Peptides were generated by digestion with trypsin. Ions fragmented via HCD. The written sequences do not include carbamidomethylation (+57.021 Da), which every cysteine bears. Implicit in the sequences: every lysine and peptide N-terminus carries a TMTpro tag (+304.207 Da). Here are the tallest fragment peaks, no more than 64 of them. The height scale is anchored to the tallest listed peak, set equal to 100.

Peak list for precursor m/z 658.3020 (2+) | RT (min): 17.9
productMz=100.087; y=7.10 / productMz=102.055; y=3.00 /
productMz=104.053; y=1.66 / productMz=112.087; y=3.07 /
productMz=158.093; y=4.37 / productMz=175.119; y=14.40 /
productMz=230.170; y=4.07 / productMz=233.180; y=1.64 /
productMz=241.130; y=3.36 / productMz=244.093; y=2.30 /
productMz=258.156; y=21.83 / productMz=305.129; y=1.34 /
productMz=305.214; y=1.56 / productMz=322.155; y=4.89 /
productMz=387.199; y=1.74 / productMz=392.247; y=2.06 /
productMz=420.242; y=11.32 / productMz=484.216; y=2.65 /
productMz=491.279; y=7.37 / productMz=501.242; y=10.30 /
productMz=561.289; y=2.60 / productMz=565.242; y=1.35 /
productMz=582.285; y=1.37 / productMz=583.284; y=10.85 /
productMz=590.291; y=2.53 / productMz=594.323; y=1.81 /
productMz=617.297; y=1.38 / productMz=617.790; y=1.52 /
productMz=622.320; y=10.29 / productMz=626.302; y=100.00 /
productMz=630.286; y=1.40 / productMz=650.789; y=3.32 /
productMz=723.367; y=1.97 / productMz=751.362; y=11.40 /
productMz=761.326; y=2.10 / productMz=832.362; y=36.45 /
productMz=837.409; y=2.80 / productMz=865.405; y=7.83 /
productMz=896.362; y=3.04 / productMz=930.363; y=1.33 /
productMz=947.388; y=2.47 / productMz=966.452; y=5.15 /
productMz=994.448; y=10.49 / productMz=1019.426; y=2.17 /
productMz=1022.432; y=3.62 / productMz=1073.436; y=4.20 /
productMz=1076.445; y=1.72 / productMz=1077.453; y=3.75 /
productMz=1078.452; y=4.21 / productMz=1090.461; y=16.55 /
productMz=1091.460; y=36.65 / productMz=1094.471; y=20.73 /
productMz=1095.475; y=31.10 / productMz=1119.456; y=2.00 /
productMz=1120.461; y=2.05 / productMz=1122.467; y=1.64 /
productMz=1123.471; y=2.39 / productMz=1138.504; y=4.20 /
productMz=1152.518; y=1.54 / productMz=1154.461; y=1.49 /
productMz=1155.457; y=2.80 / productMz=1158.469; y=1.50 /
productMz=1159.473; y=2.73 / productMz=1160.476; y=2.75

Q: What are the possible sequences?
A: DAMENEM[Oxidation]R
Match confidence: 99%

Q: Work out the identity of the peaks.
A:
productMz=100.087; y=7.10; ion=none / productMz=102.055; y=3.00; ion=immonium E /
productMz=104.053; y=1.66; ion=immonium M / productMz=112.087; y=3.07; ion=immonium R-NH3 /
productMz=158.093; y=4.37; ion=y1-NH3 / productMz=175.119; y=14.40; ion=y1 /
productMz=230.170; y=4.07; ion=none / productMz=233.180; y=1.64; ion=none /
productMz=241.130; y=3.36; ion=none / productMz=244.093; y=2.30; ion=none /
productMz=258.156; y=21.83; ion=y2-CH4SO / productMz=305.129; y=1.34; ion=y2-NH3 /
productMz=305.214; y=1.56; ion=cleaved tag / productMz=322.155; y=4.89; ion=y2 /
productMz=387.199; y=1.74; ion=y3-CH4SO / productMz=392.247; y=2.06; ion=a1 /
productMz=420.242; y=11.32; ion=b1 / productMz=484.216; y=2.65; ion=none /
productMz=491.279; y=7.37; ion=b2 / productMz=501.242; y=10.30; ion=y4-CH4SO /
productMz=561.289; y=2.60; ion=none / productMz=565.242; y=1.35; ion=y4 /
productMz=582.285; y=1.37; ion=none / productMz=583.284; y=10.85; ion=none /
productMz=590.291; y=2.53; ion=none / productMz=594.323; y=1.81; ion=a3 /
productMz=617.297; y=1.38; ion=none / productMz=617.790; y=1.52; ion=none /
productMz=622.320; y=10.29; ion=b3 / productMz=626.302; y=100.00; ion=precursor-CH4SO^2+ /
productMz=630.286; y=1.40; ion=y5-CH4SO / productMz=650.789; y=3.32; ion=none /
productMz=723.367; y=1.97; ion=a4 / productMz=751.362; y=11.40; ion=b4 /
productMz=761.326; y=2.10; ion=y6-CH4SO / productMz=832.362; y=36.45; ion=y7-CH4SO /
productMz=837.409; y=2.80; ion=a5 / productMz=865.405; y=7.83; ion=b5 /
productMz=896.362; y=3.04; ion=y7 / productMz=930.363; y=1.33; ion=none /
productMz=947.388; y=2.47; ion=none / productMz=966.452; y=5.15; ion=a6 /
productMz=994.448; y=10.49; ion=b6 / productMz=1019.426; y=2.17; ion=none /
productMz=1022.432; y=3.62; ion=none / productMz=1073.436; y=4.20; ion=none /
productMz=1076.445; y=1.72; ion=none / productMz=1077.453; y=3.75; ion=none /
productMz=1078.452; y=4.21; ion=none / productMz=1090.461; y=16.55; ion=none /
productMz=1091.460; y=36.65; ion=none / productMz=1094.471; y=20.73; ion=none /
productMz=1095.475; y=31.10; ion=none / productMz=1119.456; y=2.00; ion=none /
productMz=1120.461; y=2.05; ion=none / productMz=1122.467; y=1.64; ion=none /
productMz=1123.471; y=2.39; ion=b7-H2O / productMz=1138.504; y=4.20; ion=none /
productMz=1152.518; y=1.54; ion=none / productMz=1154.461; y=1.49; ion=none /
productMz=1155.457; y=2.80; ion=none / productMz=1158.469; y=1.50; ion=none /
productMz=1159.473; y=2.73; ion=none / productMz=1160.476; y=2.75; ion=none

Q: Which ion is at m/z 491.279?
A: The identity of the m/z 491.279 peak is b2: the first 2 residues (DA), charge 1+.